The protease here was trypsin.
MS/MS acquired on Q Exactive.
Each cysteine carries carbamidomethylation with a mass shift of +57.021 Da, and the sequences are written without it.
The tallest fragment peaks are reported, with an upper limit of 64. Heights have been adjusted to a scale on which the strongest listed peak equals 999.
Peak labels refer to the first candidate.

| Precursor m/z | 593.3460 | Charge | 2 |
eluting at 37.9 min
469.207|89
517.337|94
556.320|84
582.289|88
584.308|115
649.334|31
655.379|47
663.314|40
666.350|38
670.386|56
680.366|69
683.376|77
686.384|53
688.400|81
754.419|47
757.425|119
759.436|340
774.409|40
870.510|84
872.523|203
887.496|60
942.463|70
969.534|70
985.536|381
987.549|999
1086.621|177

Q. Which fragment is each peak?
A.
  759.44 y6
  872.52 y7
  969.53 y8-H2O
  987.55 y8
  1086.62 y9

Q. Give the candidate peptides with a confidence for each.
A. VVDLIDDRIK (99%)

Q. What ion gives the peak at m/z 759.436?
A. The ion at m/z 759.436 is y6, corresponding to the last 6 residues (IDDRIK), charge 1+.

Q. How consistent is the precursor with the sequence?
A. The m/z should be 593.3455 in theory, so the error is +0.8 ppm.